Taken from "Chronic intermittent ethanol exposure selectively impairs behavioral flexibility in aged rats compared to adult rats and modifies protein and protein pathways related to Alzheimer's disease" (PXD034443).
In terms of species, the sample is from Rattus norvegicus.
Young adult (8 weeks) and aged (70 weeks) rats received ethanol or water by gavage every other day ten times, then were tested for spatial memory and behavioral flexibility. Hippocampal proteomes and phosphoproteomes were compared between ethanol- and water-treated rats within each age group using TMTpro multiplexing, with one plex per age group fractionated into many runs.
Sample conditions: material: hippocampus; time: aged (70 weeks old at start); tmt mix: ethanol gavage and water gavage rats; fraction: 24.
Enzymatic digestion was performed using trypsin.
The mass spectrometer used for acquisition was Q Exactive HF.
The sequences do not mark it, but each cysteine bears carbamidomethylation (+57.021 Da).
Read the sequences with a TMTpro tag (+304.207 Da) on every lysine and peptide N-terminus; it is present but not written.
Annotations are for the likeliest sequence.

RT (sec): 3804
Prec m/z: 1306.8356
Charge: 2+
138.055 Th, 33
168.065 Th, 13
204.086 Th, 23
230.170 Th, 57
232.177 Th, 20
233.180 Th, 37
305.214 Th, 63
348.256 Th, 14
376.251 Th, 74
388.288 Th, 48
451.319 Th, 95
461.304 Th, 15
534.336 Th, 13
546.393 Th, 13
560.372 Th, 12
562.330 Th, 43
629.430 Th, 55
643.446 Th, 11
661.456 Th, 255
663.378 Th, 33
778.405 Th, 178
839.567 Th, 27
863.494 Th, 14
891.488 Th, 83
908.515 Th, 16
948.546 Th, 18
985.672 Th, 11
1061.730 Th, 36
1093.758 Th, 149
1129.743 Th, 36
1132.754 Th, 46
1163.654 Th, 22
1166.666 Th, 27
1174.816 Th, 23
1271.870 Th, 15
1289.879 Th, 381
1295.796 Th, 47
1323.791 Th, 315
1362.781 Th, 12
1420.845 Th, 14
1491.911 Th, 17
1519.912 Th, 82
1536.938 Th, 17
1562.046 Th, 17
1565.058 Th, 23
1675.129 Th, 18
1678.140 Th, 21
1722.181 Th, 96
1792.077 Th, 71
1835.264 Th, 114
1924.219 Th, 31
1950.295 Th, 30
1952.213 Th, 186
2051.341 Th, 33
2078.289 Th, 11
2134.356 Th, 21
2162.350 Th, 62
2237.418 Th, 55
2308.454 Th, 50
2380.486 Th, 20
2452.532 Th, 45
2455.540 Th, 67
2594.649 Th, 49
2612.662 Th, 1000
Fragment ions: 451.319: y1, 661.456: y3, 1093.758: y4, 1289.879: y6, 1722.181: y7, 1835.264: y8, 1950.295: y9, 2051.341: y10, 2237.418: y11, 376.251: b1, 562.330: b2, 663.378: b3, 778.405: b4, 891.488: b5, 1323.791: b6, 1420.845: b7, 1519.912: b8, 1952.213: b9, 2162.350: b11, 546.393: y2-H2O, 643.446: y3-H2O, 348.256: a1, 534.336: a2, 863.494: a5, 1295.796: a6, 1491.911: a8, 1924.219: a9, 2134.356: a11, 2612.662: p, 629.430: internal-KPV, 839.567: internal-PVKPI, 1061.730: internal-KPVK, 305.214: intact tag
Likeliest peptide: AWTDIKPVKPIK, confident, 99%
Mods: only the fixed ones
Monoisotopic mass: 2611.6572 Da
Share of listed intensity explained: 80%
Backbone bonds with an ion: 10 of 11
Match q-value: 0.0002
Protein: Microtubule-associated protein 6 (Map6, Q63560)
Position in protein: 482-493
Species: Rattus norvegicus
Neutral mass: 2611.657 Da
Residues the ladder does not order: P10-I11